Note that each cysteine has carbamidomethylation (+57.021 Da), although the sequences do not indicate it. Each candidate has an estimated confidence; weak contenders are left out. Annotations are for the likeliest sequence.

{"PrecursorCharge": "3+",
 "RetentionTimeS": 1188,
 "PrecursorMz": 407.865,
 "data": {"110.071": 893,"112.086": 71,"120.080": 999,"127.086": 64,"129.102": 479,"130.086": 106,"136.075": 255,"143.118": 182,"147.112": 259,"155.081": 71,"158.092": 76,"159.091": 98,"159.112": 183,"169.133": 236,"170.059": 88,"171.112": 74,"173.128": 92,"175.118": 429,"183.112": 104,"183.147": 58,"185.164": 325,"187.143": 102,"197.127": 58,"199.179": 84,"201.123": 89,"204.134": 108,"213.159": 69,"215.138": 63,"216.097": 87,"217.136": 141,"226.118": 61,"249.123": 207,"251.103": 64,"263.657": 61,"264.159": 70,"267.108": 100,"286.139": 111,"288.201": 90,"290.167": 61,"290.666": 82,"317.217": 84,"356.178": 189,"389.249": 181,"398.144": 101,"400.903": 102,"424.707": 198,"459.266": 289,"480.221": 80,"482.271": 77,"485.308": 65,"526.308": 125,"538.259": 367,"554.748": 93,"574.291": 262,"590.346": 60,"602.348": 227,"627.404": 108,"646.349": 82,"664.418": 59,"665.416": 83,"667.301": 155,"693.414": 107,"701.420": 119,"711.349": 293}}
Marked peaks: 175.118 y1, 459.266 y5, 574.291 y6, 711.349 y7, 356.178 y7++, 424.707 y8++, 554.748 y10++, 158.092 y1-NH3, 480.221 y9-H2O++, 217.136 a2, 398.144 int. MEH, 110.071 imm H, 112.086 imm R-NH3
Match: IMEHHDGGIGR [very high, 99%]
Modifications: none; Chemical formula: C50H80N18O16S; Calculated monoisotopic mass: 1220.5720 Da; Explained intensity: 30%; Bonds covered: 6 of 10; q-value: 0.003; Cleavage: one end was not made by the enzyme

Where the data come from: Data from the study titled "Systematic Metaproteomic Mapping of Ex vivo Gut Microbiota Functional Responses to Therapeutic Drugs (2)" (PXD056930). Recorded for this sample: organism: human gut metagenome; material: feces (ex vivo cultured gut microbiota). Digest: trypsin. Instrument and fragmentation method: Orbitrap Exploris 480, HCD.